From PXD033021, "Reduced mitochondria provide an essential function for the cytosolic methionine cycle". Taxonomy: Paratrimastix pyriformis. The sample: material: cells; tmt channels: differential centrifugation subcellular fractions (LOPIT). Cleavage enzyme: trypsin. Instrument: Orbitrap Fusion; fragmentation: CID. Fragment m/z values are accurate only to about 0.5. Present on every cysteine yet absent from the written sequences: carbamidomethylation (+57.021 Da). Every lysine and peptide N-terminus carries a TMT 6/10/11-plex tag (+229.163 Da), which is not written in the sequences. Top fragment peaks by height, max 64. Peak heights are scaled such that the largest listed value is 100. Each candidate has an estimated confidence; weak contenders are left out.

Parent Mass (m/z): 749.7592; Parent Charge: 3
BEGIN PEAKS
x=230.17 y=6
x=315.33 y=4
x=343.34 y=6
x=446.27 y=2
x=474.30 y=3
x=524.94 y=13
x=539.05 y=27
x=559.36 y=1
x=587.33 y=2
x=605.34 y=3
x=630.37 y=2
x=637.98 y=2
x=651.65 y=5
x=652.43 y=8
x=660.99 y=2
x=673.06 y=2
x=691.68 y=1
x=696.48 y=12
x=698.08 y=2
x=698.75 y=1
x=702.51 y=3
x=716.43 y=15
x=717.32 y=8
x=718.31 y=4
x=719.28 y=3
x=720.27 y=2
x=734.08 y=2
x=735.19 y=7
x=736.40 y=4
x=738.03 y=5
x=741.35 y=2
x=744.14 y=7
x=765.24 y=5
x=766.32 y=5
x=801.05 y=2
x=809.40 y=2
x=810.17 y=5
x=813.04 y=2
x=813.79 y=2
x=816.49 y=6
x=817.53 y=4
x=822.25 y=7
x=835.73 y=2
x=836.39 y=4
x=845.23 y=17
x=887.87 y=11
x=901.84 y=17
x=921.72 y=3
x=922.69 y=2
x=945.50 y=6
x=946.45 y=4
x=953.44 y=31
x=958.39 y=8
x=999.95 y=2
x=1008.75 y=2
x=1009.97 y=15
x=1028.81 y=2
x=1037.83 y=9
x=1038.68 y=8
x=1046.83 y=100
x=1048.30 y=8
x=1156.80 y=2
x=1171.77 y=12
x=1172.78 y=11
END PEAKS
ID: IMMNKPEEVSALLTGR (0.99)
Molecular formula: C92[13C]8H173N23[15N]2O28S2
Calculated mass: 2246.2532 Da
Precursor error: +1.1 ppm
Cleavages seen: 11 of 15
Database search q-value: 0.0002
From protein: 26S proteasome non-ATPase regulatory subunit 11 (PAPYR_1388, A0ABQ8UUI3)
Protein positions: 223-238
Observed mass: 2246.256 Da
Residues whose order the peaks leave open: P6-E7, V9-S10, T14-R16
Peak identities: 630.37 is y6, 816.49 is y8, 945.50 is y9, 1171.77 is y11, 765.24 is y12^2, 822.25 is y13^2, 887.87 is y14^2, 953.44 is y15^2, 343.34 is b1, 474.30 is b2, 605.34 is b3, 539.05 is b5^2, 716.43 is b8^2, 809.40 is b10^2, 845.23 is b11^2, 901.84 is b12^2, 958.39 is b13^2, 946.45 is y9 isotope, 1172.78 is y11 isotope